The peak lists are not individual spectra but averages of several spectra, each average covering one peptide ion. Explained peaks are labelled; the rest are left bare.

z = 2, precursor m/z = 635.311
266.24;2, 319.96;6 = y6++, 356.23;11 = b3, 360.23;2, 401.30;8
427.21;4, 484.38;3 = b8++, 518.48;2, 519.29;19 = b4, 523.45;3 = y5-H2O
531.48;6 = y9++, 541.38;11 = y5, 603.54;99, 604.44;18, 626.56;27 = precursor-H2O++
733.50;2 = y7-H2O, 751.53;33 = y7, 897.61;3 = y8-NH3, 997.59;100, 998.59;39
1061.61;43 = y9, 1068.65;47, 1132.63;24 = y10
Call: HAM[Oxidation]YLPHTAGR
ID confidence: confident
PTMs: oxidation on M3; Formula: C55H84N18O15S; Share of listed intensity explained: 37%; Bond coverage: 7 of 10

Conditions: In terms of species, the sample is from Zea mays. Fragmented using HCD. Fragment masses are of low resolution, good to about 0.5 m/z.